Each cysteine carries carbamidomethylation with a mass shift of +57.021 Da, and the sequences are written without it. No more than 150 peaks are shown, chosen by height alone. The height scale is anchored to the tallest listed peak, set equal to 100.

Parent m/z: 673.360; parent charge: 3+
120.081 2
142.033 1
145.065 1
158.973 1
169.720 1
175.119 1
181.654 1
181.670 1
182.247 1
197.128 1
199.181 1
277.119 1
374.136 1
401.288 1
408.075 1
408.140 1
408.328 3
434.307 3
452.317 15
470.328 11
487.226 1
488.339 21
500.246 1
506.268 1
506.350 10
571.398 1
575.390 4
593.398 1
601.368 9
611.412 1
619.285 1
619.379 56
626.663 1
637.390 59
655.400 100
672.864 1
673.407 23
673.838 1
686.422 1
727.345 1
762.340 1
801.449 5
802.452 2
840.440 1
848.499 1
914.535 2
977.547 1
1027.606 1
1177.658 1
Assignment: QTPIFEQM[Oxidation]LIDDGILLR
Confidence: probable, 90%
Molecular formula: C90H148N22O28S | Calculated monoisotopic mass: 2017.0554 Da | Explained intensity: 4% | Cleavages seen: 6 of 16 | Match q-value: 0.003 | Taxon: Mycobacterium tuberculosis | Observed mass: 2017.058 Da | Order not shown by the fragments: Q1-L9, G13-I14
Annotated peaks: 175.12: y1; 401.29: y3; 571.40: y5; 686.42: y6; 801.45: y7; 914.54: y8; 120.08: imm. F; 802.45: y7 13C

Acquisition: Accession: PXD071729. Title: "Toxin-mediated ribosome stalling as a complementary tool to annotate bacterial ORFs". The sample is from Mycobacterium tuberculosis H37Rv. The proteins underwent trypsin digestion. Instrument: Orbitrap Eclipse.